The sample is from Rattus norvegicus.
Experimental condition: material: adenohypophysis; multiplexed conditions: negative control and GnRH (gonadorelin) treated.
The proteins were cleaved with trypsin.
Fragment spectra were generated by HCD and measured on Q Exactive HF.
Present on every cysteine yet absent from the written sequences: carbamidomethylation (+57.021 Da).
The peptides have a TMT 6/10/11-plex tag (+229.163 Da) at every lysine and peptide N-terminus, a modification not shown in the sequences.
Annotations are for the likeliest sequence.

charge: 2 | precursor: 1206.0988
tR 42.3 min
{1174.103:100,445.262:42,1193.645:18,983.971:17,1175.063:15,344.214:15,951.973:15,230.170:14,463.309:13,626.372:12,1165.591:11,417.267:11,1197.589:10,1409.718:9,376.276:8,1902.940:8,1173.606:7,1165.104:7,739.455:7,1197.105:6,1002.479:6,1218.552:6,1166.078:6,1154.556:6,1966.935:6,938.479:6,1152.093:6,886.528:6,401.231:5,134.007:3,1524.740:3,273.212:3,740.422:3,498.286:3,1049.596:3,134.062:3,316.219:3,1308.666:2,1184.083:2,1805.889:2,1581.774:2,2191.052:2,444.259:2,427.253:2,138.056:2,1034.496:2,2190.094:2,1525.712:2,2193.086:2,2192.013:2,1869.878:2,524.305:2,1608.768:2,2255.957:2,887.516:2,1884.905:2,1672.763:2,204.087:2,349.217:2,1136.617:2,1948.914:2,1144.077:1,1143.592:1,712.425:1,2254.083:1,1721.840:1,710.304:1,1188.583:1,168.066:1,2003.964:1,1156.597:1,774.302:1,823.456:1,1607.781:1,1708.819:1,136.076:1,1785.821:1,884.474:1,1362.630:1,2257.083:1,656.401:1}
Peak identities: 376.276: y1 +K, 463.309: y2 +S, 626.372: y3 +Y, 739.455: y4 +L, 886.528: y5 +F, 1049.596: y6 +Y, 1136.617: y7 +S, 1193.645: y8 +G, 1308.666: y9 +D, 1409.718: y10 +T, 1524.740: y11 +D, 1869.878: y14 +PTM[Oxidation], 1966.935: y15 +P, 983.971: y15++, 1034.496: y16++ +T, 344.214: b1 +N, 445.262: b2 +T, 740.422: b5 +PPT, 1002.479: b7 +M[Oxidation]D, 1218.552: b9 +TD, 1785.821: b14, 1607.781: y12-CH4SO, 1805.889: y14-CH4SO, 1902.940: y15-CH4SO, 951.973: y15-CH4SO++, 427.253: b2-H2O, 524.305: b3-H2O, 823.456: b6-CH4SO, 938.479: b7-CH4SO, 1154.556: b9-CH4SO, 316.219: a1, 417.267: a2, 712.425: a5, 1174.103: precursor-CH4SO++, 1197.105: precursor-H2O++, 1197.589: precursor-NH3++, 136.076: immonium Y, 230.170: cleaved tag
Likeliest peptide: NTPPTM[Oxidation]DTDGSYFLYSK
Estimated probability: 0.99
Modifications: oxidation on M6
Formula: C102[13C]8H165N21[15N]2O35S
Mass error: +2.6 ppm
Cleavages seen: 15 of 16
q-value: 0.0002
Observed mass: 2410.183 Da
Order not fixed by the main ion series: P4-T5